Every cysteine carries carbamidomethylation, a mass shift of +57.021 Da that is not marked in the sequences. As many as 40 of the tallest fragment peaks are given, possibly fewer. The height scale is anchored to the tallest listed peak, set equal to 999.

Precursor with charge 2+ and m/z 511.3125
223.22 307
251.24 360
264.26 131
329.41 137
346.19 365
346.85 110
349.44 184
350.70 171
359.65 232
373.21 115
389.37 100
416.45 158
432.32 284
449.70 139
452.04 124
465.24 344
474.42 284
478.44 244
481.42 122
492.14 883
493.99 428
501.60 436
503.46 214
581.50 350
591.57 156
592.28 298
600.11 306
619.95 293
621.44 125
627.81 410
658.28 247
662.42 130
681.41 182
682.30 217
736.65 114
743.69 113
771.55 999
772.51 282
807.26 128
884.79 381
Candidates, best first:
#1 HIILLAQ[Deamidated]GR (prob. 0.70)
#2 something unlisted (prob. 0.30)
Observed mass: 1020.610 Da
Interpreted peaks:
432.32,y4
771.55,y7
884.79,y8
251.24,b2
223.22,a2

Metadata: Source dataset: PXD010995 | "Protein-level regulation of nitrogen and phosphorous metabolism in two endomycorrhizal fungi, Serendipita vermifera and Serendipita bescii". Sampled organism(s): Serendipita vermifera MAFF 305830. Fungal material lysed in SDS buffer, proteins TCA-precipitated, denatured, reduced and trypsin-digested; peptides analysed by two-dimensional LC-MS/MS on an LTQ Orbitrap. Recorded for this sample: method: 2D LC-MS/MS, LTQ Orbitrap. The enzyme used for digestion was trypsin. Fragment tolerance: 0.5 m/z.